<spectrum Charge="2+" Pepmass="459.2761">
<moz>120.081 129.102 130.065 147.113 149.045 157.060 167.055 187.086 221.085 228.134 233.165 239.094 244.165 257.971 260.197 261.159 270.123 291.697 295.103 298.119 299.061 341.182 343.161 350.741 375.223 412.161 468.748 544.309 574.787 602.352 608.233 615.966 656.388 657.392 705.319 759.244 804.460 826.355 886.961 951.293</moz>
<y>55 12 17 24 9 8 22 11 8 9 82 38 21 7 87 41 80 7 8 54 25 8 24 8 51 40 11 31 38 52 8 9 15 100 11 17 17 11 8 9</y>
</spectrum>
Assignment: LFLSVNPK (near certain)
Modifications: none
Calculated mass: 916.5382 Da
Share of listed intensity explained: 36%
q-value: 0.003
Measured neutral mass: 916.538 Da
Residues whose order the peaks leave open: S4-N6
Identified fragments: 120.081 imm. F; 129.102 y1-H2O; 147.113 y1; 233.165 a2; 244.165 y2; 261.159 b2; 341.182 y3-NH3; 544.309 y5; 657.392 y6; 804.460 y7

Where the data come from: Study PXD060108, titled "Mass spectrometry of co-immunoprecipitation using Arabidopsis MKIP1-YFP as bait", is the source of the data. Sampled organism(s): Arabidopsis thaliana. Recorded for this sample: strain: Col-0; extract: anti-YFP co-immunoprecipitate. The sample was digested using trypsin. Measurements were performed with Q Exactive as the instrument. The peak lists were processed by MaxQuant, which moves fragments of known charge to their 1+ m/z.